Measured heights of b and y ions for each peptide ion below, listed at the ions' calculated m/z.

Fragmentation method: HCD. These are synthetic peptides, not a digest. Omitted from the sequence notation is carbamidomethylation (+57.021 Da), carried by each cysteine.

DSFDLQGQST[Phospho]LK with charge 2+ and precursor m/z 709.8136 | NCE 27
1216.561 <7> y10
1069.493 <48> y9
954.466 <34> y8
841.382 <15> y7
713.323 <100> y6
706.304 <14> b6
608.784 <12> y10^2
578.246 <21> b5
528.243 <7> y4
465.162 <59> b4
350.135 <13> b3
260.197 <6> y2
203.066 <18> b2
147.113 <13> y1

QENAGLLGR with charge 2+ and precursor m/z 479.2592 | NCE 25
829.453 <10> y8
700.410 <57> y7
586.367 <34> y6
515.330 <100> y5
458.309 <22> y4
443.188 <4> b4
372.151 <4> b3
350.709 <6> y7^2
345.224 <61> y3
258.108 <20> b2
232.140 <50> y2
175.119 <4> y1

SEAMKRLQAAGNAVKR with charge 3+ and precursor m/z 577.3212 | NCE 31
786.458 <11> y8
757.441 <100> y14^2
721.922 <42> y13^2
715.421 <11> y7
656.402 <37> y12^2
644.384 <21> y6
592.355 <21> y11^2
288.119 <26> b3
217.082 <53> b2
175.119 <21> y1

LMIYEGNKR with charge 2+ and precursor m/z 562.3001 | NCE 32
1010.509 <10> y8
879.468 <71> y7
766.384 <100> y6
603.321 <43> y5
505.758 <20> y8^2
474.278 <31> y4
440.238 <34> y7^2
417.257 <2> y3
383.696 <18> y6^2
358.216 <8> b3
303.214 <2> y2
302.164 <1> y5^2
245.132 <72> b2
175.119 <14> y1

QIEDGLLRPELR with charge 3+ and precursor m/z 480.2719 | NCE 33
655.875 <10> y11^2
599.333 <100> y10^2
534.812 <47> y9^2
514.298 <17> y4
477.298 <72> y8^2
448.787 <4> y7^2
392.245 <17> y6^2
335.703 <6> y5^2
288.203 <34> y2
257.653 <2> y4^2
242.150 <2> b2
175.119 <11> y1